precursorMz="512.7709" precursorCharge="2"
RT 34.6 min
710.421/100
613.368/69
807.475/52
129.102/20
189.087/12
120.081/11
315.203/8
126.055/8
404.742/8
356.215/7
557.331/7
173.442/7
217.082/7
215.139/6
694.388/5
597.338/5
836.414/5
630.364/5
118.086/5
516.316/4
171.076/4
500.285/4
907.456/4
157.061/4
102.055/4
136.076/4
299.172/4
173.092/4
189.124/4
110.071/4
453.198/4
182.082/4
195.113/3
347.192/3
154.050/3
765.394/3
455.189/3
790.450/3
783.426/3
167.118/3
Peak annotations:
mz,ion
118.09,y1
189.12,y2
836.41,b7
907.46,b8
102.06,immonium E
120.08,immonium F
ID: KEKDSFTAV
Reliability: high, 90%
Other candidates: none in contention
Modified residues: none
Theoretical neutral mass: 1023.5237 Da
Mass error: +3.5 ppm
Explained intensity: 8%
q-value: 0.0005
Observed mass: 1023.527 Da
Order taken from the database: K1-T7

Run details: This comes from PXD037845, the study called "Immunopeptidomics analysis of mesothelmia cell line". Source species: Homo sapiens. Protease digestion: not performed. The peptides were measured on Orbitrap Fusion.